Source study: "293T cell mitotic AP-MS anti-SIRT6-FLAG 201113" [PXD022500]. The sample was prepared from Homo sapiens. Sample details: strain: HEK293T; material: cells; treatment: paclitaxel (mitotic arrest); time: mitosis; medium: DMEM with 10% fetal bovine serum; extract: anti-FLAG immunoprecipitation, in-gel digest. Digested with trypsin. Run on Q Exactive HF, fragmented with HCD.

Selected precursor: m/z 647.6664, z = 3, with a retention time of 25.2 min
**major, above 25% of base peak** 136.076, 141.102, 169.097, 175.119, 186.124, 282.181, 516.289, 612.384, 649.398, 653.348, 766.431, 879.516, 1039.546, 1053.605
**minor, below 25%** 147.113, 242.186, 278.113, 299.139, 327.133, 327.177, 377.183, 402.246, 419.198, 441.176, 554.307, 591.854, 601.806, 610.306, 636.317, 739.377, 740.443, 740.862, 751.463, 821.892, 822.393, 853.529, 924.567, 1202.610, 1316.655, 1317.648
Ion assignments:
175.119	y1
402.246	y3
516.289	y4
653.348	y5
327.177	y5++
766.431	y6
879.516	y7
1039.546	y8
1202.610	y9
601.806	y9++
1316.655	y10
821.892	y12++
739.377	b5
636.317	y5-NH3
282.181	b2-NH3
141.102	b2-H2O++
278.113	YN internal
299.139	YY-CO internal
327.133	YY internal
441.176	YYN internal
136.076	imm. Y
822.393	y12++ 13C
1317.648	y10 13C
Top candidate: [Carbamidomethyl]-IKYYNYC[Carbamidomethyl]LIHNVQR
Estimated confidence: 45%
Other candidates: IK[Carbamidomethyl]YYNYC[Carbamidomethyl]LIHNVQR (prob. 25%)
Same sequence; the site is what is uncertain.